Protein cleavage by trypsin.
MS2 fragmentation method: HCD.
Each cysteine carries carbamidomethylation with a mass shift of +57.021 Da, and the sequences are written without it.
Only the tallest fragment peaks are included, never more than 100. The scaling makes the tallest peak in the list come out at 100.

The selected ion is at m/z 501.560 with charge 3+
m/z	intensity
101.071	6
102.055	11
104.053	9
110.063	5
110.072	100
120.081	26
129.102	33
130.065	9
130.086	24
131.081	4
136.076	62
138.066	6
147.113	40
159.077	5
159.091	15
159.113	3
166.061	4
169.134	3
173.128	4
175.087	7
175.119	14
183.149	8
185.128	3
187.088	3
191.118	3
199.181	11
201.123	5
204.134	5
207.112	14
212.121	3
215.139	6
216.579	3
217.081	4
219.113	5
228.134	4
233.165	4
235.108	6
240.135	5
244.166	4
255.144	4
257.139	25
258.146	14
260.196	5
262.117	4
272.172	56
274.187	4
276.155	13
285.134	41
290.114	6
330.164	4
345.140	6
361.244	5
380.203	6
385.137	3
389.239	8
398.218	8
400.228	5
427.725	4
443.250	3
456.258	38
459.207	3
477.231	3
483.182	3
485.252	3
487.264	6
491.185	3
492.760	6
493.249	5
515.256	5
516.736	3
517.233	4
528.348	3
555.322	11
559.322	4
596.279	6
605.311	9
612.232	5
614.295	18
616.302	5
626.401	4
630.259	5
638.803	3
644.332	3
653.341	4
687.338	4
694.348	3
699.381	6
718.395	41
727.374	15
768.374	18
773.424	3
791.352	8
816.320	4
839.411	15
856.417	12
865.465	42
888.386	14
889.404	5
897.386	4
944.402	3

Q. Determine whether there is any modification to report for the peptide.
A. Modifications to report: none.

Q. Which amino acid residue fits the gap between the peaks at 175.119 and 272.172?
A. The gap amounts to 97.053; the matching residue is proline (P) at residue mass 97.053.

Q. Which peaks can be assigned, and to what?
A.
  175.12 y1
  272.17 y2
  515.26 y4
  616.30 y5
  687.34 y6
  285.13 b2
  630.26 b5
  816.32 b6
  255.14 y2-NH3
  612.23 b5-H2O
  257.14 a2
  345.14 internal TQD
  483.18 internal HDTE
  101.07 Q immonium
  102.06 E immonium
  110.07 H immonium
  120.08 F immonium
  159.09 W immonium

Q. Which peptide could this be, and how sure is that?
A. FHDTEWATQDPR, very strong

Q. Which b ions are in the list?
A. b2, b5 and b6.

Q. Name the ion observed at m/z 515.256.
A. m/z 515.256: y4, the last 4 residues (QDPR), charge 1+.

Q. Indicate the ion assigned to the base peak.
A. Assignment for m/z 110.072: H immonium, i.e. the immonium ion of histidine.